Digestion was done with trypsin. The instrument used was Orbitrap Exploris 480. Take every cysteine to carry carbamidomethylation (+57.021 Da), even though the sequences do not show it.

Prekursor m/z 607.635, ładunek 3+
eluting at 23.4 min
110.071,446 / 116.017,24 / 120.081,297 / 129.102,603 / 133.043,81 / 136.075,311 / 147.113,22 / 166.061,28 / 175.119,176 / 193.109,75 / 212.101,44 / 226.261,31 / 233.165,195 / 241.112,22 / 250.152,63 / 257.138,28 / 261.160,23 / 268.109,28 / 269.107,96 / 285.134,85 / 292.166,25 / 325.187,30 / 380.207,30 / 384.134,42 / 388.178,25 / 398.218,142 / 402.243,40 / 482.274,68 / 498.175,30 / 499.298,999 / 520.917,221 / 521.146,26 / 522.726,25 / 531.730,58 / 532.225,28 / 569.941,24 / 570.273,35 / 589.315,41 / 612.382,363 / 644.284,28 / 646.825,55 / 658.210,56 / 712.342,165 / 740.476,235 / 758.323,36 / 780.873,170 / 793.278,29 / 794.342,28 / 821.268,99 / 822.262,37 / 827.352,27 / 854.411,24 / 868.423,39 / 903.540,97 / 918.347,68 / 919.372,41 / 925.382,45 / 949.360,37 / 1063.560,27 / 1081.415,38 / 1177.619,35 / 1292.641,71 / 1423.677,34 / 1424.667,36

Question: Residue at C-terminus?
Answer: Arginine (R).

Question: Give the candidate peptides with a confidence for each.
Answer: LFHMDNCYKIPNIR
Certainty: 99%
Not ruled out: none in contention

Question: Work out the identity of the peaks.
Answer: 110.071 [Imm-H]; 120.081 [Imm-F]; 133.043 [Imm-C(cam)]; 136.075 [Imm-Y]; 175.119 [y1]; 212.101 [int PN]; 233.165 [a2]; 241.112 [int HM-CO]; 250.152 [y4^2]; 257.138 [int FH-CO]; 261.160 [b2]; 269.107 [int HM]; 285.134 [int FH]; 292.166 [int YK]; 325.187 [int IPN]; 380.207 [b3-H2O]; 384.134 [int HMD]; 398.218 [b3]; 402.243 [y3]; 482.274 [y4-NH3]; 498.175 [int HMDN]; 499.298 [y4]; 520.917 [y12^3]; 521.146 [int MDNC]; 569.941 [y13^3]; 570.273 [y13^3+i]; 589.315 [y9^2]; 612.382 [y5]; 644.284 [b5]; 646.825 [y10^2]; 712.342 [y11^2]; 740.476 [y6]; 758.323 [b6]; 780.873 [y12^2]; 854.411 [y13^2]; 903.540 [y7]; 918.347 [b7]; 1063.560 [y8]; 1081.415 [b8]; 1177.619 [y9]; 1292.641 [y10]; 1423.677 [y11]